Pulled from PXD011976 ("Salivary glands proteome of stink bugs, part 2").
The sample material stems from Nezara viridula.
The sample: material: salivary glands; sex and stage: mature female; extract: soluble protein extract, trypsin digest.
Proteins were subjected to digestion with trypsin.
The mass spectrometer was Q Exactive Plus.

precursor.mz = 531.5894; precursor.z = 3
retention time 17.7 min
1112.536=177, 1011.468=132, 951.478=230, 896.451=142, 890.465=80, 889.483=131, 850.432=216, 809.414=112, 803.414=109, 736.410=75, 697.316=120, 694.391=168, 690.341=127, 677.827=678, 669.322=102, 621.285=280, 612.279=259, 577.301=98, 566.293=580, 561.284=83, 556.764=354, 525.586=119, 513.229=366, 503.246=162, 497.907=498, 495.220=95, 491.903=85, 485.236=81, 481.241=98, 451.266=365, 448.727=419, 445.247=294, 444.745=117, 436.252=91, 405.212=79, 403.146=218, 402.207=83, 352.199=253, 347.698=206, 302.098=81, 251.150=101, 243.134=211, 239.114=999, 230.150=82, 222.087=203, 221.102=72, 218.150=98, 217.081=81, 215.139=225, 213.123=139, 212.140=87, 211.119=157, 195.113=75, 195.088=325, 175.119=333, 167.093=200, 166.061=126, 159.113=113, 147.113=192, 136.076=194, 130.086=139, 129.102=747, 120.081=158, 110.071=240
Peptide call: THLETDSDKDYLR
Probability: 0.99
Chemical formula: C67H105N19O26
Calculated mass: 1591.7478 Da
Mass error: -0.9 ppm
Intensity explained: 57%
Bond coverage: 11 of 12
Fragment assignments: 110.071: Imm-H, 136.076: Imm-Y, 175.119: y1, 211.119: a2, 215.139: int LE-CO, 217.081: int TD, 221.102: b2-H2O, 239.114: b2, 243.134: int LE, 251.150: int HL, 347.698: y5^2+, 352.199: b3, 405.212: y6^2+, 448.727: y7^2+, 451.266: y3, 481.241: b4, 497.907: y12^3+, 525.586: precursor-H2O^3+, 556.764: y9^2+, 566.293: y4, 612.279: y10-H2O^2+, 621.285: y10^2+, 669.322: a6, 677.827: y11^2+, 694.391: y5, 697.316: b6, 809.414: y6, 896.451: y7, 1011.468: y8